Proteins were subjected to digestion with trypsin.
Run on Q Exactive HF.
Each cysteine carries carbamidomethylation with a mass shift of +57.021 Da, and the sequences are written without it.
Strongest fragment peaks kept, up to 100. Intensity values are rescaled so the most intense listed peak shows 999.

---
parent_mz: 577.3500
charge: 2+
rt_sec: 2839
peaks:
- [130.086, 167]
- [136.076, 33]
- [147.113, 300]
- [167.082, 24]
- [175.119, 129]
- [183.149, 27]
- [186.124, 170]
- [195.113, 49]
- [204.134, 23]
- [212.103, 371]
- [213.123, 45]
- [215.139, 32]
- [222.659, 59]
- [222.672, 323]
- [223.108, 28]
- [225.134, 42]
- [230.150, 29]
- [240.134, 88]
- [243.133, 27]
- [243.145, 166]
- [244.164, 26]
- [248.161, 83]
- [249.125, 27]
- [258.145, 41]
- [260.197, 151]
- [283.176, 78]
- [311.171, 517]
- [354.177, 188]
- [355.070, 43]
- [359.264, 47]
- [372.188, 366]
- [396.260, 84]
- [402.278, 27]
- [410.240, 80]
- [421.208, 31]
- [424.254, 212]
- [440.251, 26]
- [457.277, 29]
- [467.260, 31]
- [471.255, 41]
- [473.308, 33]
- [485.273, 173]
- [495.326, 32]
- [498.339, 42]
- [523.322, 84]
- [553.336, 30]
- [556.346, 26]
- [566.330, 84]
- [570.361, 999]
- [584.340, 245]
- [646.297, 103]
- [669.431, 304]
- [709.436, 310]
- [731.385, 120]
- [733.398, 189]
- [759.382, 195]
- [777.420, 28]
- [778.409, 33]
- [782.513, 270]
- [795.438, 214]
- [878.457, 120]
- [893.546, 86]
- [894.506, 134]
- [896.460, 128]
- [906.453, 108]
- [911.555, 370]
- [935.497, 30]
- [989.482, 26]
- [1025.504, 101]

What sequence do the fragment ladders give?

Precursor (2+) at m/z 577.3500: neutral mass 1152.685 Da.

Series: y; read from: C-terminus; start: water plus a proton (19.018):
y1 147.113: +128.095 = K
y2 260.197: +113.084 = L/I
y3 359.264: +99.067 = V
y4 473.308: +114.044 = N
y5 570.361: +97.053 = P
y6 669.431: +99.070 = V
y7 782.513: +113.082 = L/I
y8 911.555: +129.042 = E
Step from the final y ion to the whole peptide (MH+): 242.14 = possibly E + L/I, or K + N

b ladder (N-terminus first), start = proton (1.007):
b(n) 243.145: +242.138 = possibly E + L/I, or K + N
b(n) 372.188: +129.043 = E
b(n) 485.273: +113.085 = L/I
b(n) 584.340: +99.067 = V
b(n) 795.438: +211.098 = possibly N + P
b(n) 894.506: +99.068 = V
From the final b ion to the whole peptide (MH+ minus water): 241.18 = possibly K + L/I

Result: [242.138]ELVPNVLK, incomplete where a mass is shown. Each L may be isoleucine.

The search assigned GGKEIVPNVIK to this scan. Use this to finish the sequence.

GGK weighs 242.138, for the gap of 242.138.
Total: 1152.687 Da calculated, 1152.685 Da from the precursor.

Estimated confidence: high, 99%
Annotated peaks: 130.086 y1-NH3, 147.113 y1, 186.124 internal-GK, 212.103 internal-PN, 215.139 internal-EI-CO, 225.134 b3-H2O, 230.150 internal-KE-CO, 240.134 internal-KE-H2O, 243.133 internal-EI, 243.145 b3, 258.145 internal-KE, 260.197 y2, 311.171 internal-VPN, 354.177 b4-H2O, 359.264 y3, 372.188 b4, 410.240 internal-VPNV, 424.254 internal-IVPN, 457.277 a5, 467.260 b5-H2O, 473.308 y4, 485.273 b5, 553.336 y5-NH3, 556.346 a6, 566.330 b6-H2O, 570.361 y5, 584.340 b6, 669.431 y6, 777.420 b8-H2O, 778.409 b8-NH3, 782.513 y7, 795.438 b8, 893.546 y8-H2O, 894.506 b9, 911.555 y8